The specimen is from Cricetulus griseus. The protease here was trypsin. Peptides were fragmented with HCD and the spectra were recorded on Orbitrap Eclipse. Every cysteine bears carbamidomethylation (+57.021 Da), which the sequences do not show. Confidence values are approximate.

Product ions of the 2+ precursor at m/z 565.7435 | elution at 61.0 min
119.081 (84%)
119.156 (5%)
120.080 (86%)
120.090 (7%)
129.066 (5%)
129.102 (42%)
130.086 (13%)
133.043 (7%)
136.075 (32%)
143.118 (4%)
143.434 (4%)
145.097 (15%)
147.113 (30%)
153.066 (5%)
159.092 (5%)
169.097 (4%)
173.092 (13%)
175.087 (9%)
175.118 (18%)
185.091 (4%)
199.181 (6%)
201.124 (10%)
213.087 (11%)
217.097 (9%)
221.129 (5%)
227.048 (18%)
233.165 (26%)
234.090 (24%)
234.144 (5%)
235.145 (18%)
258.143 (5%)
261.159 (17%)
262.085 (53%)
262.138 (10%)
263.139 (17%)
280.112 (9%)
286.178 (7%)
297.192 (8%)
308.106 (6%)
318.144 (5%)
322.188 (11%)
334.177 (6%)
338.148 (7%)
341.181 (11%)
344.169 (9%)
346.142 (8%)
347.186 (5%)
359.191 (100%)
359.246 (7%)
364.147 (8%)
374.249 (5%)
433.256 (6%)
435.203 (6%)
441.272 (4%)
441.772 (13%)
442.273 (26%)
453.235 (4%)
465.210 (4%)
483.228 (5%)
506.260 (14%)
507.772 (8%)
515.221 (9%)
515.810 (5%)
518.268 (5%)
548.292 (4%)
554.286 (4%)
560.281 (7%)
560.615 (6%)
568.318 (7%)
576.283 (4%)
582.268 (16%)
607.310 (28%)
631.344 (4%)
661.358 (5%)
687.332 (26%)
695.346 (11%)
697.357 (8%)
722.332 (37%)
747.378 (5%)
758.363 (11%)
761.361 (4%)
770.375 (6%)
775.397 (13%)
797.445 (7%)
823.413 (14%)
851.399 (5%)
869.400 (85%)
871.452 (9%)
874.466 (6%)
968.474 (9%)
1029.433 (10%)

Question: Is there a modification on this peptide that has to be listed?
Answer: No modification to report.

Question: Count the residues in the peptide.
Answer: Residues: 9.

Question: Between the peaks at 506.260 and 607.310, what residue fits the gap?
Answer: The gap comes to 101.050. The residue that fits is threonine (T), residue mass 101.048.

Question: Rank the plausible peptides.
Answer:
1. TCFDTFPDK	99%

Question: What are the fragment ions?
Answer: 147.11 y1, 262.14 y2, 359.19 y3, 506.26 y4, 607.31 y5, 722.33 y6, 869.40 y7, 435.20 y7++, 1029.43 y8, 515.22 y8++, 262.09 b2, 129.10 y1-H2O, 130.09 y1-NH3, 341.18 y3-H2O, 851.40 y7-H2O, 234.09 a2, 185.09 int. PD-CO, 213.09 int. PD, 280.11 int. CF-CO, 308.11 int. CF, 346.14 int. FDT-H2O, 364.15 int. FDT, 120.08 imm F, 133.04 imm C(cam)
Probable co-eluting peptide: AHLMEIQVNGGTVAEK [z=3] - 322.19 b3, 582.27 b5, 775.40 y8, 823.41 b7, 874.47 y9